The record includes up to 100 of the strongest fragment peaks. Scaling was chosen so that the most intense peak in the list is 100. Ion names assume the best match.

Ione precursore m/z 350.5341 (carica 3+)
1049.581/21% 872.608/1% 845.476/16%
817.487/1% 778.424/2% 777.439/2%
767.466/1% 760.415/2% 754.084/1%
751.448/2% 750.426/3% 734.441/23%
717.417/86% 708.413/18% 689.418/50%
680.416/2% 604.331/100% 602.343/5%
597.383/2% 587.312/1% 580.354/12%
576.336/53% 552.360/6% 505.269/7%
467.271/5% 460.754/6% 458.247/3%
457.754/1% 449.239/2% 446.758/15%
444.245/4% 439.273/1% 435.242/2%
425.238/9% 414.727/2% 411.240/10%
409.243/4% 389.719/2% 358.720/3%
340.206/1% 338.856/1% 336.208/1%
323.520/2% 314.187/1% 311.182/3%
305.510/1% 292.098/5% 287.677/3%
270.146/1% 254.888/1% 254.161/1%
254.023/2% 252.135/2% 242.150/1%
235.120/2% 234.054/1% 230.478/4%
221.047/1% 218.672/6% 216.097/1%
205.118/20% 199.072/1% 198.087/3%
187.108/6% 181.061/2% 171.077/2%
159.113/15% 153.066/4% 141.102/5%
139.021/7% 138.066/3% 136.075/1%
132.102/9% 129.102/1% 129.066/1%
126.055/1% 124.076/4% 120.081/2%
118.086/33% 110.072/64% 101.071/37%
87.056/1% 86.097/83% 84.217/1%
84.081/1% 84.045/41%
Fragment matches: {"y1": 118.086, "y2": 205.118, "b2": 235.120, "b5": 505.269, "b6": 604.331, "b7": 717.417, "b8": 845.476, "y2-H2O": 187.108, "b6-NH3": 587.312, "b8-NH3^2+": 414.727, "b9-H2O^2+": 457.754, "b9-NH3^2+": 458.247, "a6": 576.336, "a7": 689.418, "parent": 1049.581, "QS-H2O internal": 198.087, "QS internal": 216.097, "IQ internal": 242.150, "PR internal": 254.161, "PRG internal": 311.182, "PRGGV internal": 467.271, "PRGGVI internal": 580.354, "immonium Q-NH3": 84.045, "immonium L/I": 86.097, "immonium Q": 101.071, "immonium H": 110.072}
Assignment: HPRGGVIQSV - very strong, 99%
Molecular formula: C45H76N16O13
Bonds covered: 6 of 9
Protein: Protein ARK2N (ARK2N, Q96B23)
Location: 345-354
Species: Homo sapiens
Precursor neutral mass: 1048.580 Da

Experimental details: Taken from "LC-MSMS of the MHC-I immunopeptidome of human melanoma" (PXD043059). Sample source (organism): Homo sapiens. Experimental condition: extract: MHC class I immunoprecipitated peptides. The workflow contained no protease digestion step. Instrument: orbitrap.